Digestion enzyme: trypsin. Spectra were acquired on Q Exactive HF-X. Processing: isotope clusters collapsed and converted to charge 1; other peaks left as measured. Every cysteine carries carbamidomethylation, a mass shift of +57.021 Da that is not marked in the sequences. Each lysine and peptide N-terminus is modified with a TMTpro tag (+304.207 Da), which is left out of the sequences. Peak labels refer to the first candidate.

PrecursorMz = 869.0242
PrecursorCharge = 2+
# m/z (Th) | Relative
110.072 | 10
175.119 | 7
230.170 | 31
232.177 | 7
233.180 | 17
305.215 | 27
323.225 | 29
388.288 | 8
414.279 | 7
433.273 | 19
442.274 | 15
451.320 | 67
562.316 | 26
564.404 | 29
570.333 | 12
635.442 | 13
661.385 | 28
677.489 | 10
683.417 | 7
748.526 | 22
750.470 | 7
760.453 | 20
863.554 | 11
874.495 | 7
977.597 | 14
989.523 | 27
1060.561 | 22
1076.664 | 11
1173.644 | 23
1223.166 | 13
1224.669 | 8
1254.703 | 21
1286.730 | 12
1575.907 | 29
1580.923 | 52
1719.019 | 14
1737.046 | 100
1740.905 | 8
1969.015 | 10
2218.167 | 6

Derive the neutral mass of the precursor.
Using (m/z − 1.00728) × 2, the mass is 1736.034 Da.

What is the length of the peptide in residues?
It has 10 residues.

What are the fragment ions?
451.320 -> y1 +K, 564.404 -> y2 +L, 677.489 -> y3 +L, 748.526 -> y4 +A, 863.554 -> y5 +D, 977.597 -> y6 +N, 1076.664 -> y7 +V, 433.273 -> b1 +Q, 562.316 -> b2 +Q(+0.98), 661.385 -> b3 +V, 760.453 -> b4 +V, 874.495 -> b5 +N, 989.523 -> b6 +D, 1060.561 -> b7 +A, 1173.644 -> b8 +L, 1286.730 -> b9 +L, 1737.046 -> precursor, 305.215 -> cleaved tag

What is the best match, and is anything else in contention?
QQ(+0.98)VVNDALLK
How sure: 0.98

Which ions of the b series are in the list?
b1, b2, b3, b4, b5, b6, b7, b8 and b9.

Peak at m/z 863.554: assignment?
mz=863.554; ion=y5; description=the last 5 residues (DALLK), charge 1+

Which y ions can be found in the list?
y1, y2, y3, y4, y5, y6 and y7.

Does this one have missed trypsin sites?
None present.